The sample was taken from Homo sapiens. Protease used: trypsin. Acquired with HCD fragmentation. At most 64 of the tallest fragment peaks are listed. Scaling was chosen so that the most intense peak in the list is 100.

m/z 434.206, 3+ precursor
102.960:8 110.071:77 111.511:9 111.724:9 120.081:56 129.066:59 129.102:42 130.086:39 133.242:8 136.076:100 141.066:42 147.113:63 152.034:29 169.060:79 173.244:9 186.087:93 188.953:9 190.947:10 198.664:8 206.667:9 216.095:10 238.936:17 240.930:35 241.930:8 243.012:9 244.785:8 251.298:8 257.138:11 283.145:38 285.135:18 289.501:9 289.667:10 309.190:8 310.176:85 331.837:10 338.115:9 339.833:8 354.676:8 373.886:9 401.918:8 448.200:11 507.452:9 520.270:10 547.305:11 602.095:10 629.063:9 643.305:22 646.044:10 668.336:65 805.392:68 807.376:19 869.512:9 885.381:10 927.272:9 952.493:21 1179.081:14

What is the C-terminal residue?
Lysine, K.

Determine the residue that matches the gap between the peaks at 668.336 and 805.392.
Between the peaks lies a gap of 137.056, matching histidine (H), for which the residue mass is 137.059.

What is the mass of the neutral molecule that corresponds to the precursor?
The m/z less the proton mass (1.00728), all multiplied by 3, is 1299.596 Da.

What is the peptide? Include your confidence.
{"GQYFHSRDYK": "99%"}

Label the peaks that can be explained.
immonium H = 110.071; immonium F = 120.081; y1-H2O = 129.102; y1-NH3 = 130.086; immonium Y = 136.076; y1 = 147.113; b2-NH3 = 169.060; b2 = 186.087; internal-FH-CO = 257.138; internal-FH = 285.135; y2 = 310.176; internal-YFH = 448.200; y5 = 668.336; y6 = 805.392

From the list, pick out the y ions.
y1, y2, y5 and y6.

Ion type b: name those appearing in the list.
b2.

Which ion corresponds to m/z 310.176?
The peak at m/z 310.176 belongs to y2, i.e. the last 2 residues (YK), charge 1+.